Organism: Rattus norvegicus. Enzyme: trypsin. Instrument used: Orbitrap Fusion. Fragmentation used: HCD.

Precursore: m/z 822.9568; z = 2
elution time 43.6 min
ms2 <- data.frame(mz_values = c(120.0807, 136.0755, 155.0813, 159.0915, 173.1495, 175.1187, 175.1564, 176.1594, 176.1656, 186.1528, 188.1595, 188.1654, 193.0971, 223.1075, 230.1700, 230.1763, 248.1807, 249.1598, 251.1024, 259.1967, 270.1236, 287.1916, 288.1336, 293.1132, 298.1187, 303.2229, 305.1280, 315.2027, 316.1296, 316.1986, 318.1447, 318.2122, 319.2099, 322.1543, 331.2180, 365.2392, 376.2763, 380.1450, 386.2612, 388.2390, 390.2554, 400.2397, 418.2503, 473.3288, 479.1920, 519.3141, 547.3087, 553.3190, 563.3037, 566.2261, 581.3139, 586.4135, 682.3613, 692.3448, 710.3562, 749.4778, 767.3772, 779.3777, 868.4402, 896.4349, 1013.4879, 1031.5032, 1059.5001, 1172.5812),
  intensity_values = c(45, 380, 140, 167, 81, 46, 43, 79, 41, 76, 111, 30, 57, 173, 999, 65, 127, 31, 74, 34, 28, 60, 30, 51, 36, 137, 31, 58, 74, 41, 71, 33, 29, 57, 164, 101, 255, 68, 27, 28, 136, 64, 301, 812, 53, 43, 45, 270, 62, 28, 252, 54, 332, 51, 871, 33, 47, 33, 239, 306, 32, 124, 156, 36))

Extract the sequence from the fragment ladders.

With a charge of 2+, the precursor at m/z 822.9568 amounts to 1643.899 Da as a neutral molecule.

y series, reading in from the C-terminus, initial value water plus a proton (19.018):
y1 376.2763: +357.2585 = K(+229.16)
y2 473.3288: +97.0525 = P
y3 586.4135: +113.0847 = L/I
y4 749.4778: +163.0643 = Y
Mass difference, last y ion to MH+: 895.43 = an open gap

b series, read from the N-terminus, starting from a proton (1.007):
b1 331.2180: +330.2107 = T with the terminal +229.16
b2 418.2503: +87.0323 = S
b3 581.3139: +163.0636 = Y
b4 710.3562: +129.0423 = E
b5 896.4349: +186.0787 = W
b6 1059.5001: +163.0652 = Y
b7 1172.5812: +113.0811 = L/I
Subtracting water and the last b ion from MH+: 454.31 = possibly K(+229.16) + P (order not shown)

Calculated mass 1643.896 Da; matched peptide (tmt)-TSYEWYIPK(tmt). The steps do not tell L from I, so the letters chosen there are not shown by the ladders.

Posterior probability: 0.99
Identified fragments:
136.0755	immonium Y
159.0915	immonium W
223.1075	SY-CO internal
230.1700	cleaved tag
251.1024	SY internal
288.1336	EW-CO internal
293.1132	YE internal
298.1187	EW-H2O internal
303.2229	a1
316.1296	EW internal
331.2180	b1
376.2763	y1
380.1450	SYE internal
390.2554	a2
400.2397	b2-H2O
418.2503	b2
473.3288	y2
479.1920	YEW internal
553.3190	a3
563.3037	b3-H2O
566.2261	SYEW internal
581.3139	b3
586.4135	y3
682.3613	a4
692.3448	b4-H2O
710.3562	b4
749.4778	y4
868.4402	a5
896.4349	b5
1031.5032	a6
1059.5001	b6
1172.5812	b7